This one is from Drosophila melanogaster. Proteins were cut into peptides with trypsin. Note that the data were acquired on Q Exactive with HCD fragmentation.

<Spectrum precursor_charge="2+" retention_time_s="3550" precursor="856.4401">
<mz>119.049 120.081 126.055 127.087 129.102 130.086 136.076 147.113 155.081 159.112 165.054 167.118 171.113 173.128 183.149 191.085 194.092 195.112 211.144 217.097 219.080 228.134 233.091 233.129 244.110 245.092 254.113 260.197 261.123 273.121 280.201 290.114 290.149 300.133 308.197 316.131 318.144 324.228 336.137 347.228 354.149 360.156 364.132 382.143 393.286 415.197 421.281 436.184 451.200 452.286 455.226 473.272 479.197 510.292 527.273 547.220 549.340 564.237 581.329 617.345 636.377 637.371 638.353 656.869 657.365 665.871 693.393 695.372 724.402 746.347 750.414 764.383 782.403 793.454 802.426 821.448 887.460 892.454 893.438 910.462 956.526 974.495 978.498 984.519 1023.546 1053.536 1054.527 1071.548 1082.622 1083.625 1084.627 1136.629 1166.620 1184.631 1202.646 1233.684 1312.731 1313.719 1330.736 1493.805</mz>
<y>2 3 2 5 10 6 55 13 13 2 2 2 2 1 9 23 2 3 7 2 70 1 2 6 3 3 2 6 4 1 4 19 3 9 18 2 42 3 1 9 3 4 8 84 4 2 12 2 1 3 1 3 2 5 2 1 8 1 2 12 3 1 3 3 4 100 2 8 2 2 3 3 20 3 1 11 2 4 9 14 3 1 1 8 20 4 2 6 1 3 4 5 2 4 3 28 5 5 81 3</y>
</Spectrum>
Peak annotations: 665.87 -> y13++; 382.14 -> b3; 1330.74 -> y13; 219.08 -> b2; 136.08 -> immonium Y; 318.14 -> b3-CH4SO; 1233.68 -> y12; 191.09 -> a2; 782.40 -> y8; 1023.55 -> y10; 308.20 -> internal PPI; 910.46 -> y9; 147.11 -> y1; 155.08 -> b2-CH4SO; 421.28 -> internal PPII; 617.35 -> y12++; 129.10 -> y1-H2O; 893.44 -> y9-NH3; 183.15 -> internal PI-CO; 347.23 -> y3; 549.34 -> internal PPIIQ; 695.37 -> y7; 364.13 -> b3-H2O; 211.14 -> internal PI; 260.20 -> y2; 130.09 -> y1-NH3; 233.13 -> internal YP-CO; 1136.63 -> y11; 1313.72 -> y13-NH3; 510.29 -> y4; 1312.73 -> y13-H2O; 261.12 -> internal YP; 657.37 -> y13-H2O++ isotope; 892.45 -> y9-H2O; 195.11 -> internal PP; 1493.81 -> y14; 324.23 -> internal PII; 656.87 -> y13-H2O++; 452.29 -> internal PIIQ; 354.15 -> a3; 638.35 -> y6; 415.20 -> b4-CH4SO; 479.20 -> b4; 581.33 -> y5; 167.12 -> internal PP-CO; 273.12 -> internal QSG; 451.20 -> a4
Call: M(ox)AYPPIIQSGGAYSLK [99%]
Molecular formula: C78H122N18O23S
Monoisotopic mass: 1710.8651 Da
Mass error: +0.3 ppm
Cleavages seen: 14 of 15
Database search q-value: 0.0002
Precursor neutral mass: 1710.866 Da
Order not shown by the fragments: M1-A2